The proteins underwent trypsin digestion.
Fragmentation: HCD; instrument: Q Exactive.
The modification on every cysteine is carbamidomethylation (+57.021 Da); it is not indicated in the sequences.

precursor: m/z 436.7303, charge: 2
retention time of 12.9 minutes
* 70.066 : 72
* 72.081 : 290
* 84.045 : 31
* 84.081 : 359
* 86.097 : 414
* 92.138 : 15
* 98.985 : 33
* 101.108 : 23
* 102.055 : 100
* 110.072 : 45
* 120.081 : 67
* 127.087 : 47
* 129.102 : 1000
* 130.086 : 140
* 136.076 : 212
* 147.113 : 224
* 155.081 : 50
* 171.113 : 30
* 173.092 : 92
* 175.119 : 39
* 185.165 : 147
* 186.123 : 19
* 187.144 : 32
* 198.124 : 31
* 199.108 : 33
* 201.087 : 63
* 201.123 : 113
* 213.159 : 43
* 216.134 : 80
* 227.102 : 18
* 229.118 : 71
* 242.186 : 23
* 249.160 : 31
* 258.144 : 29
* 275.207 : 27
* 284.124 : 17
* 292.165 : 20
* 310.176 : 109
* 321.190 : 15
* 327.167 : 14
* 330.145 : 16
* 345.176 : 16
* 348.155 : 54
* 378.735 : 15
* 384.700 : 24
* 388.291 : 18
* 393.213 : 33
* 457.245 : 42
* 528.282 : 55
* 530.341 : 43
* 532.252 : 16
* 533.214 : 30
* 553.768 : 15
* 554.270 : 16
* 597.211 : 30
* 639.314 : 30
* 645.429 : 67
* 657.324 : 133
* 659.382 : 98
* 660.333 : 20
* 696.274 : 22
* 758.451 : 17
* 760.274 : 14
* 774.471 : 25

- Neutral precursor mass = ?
  871.446 Da, which is the difference m/z − 1.00728 multiplied by 2.

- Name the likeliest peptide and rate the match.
  SKEAFYK
Confidence in the match: very strong, 99%

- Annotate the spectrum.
  E-H2O immonium = 84.045 | K-NH3 immonium = 84.081 | K immonium = 101.108 | E immonium = 102.055 | F immonium = 120.081 | y1-H2O = 129.102 | y1-NH3 = 130.086 | Y immonium = 136.076 | y1 = 147.113 | b2-H2O = 198.124 | b2-NH3 = 199.108 | b2 = 216.134 | y2-H2O = 292.165 | y2 = 310.176 | b3-H2O = 327.167 | int(EAF-H2O) = 330.145 | b3 = 345.176 | int(EAF) = 348.155 | y6-NH3++ = 384.700 | y6++ = 393.213 | y3 = 457.245 | y4 = 528.282 | y5-H2O = 639.314 | y5 = 657.324

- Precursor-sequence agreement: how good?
  The m/z should be 436.7293 in theory, so the error is +2.4 ppm.

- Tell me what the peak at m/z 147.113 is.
  m/z 147.113 is identified as y1, representing the last residue (K), charge 1+.

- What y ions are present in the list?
  y1, y2, y3, y4, y5 and y6.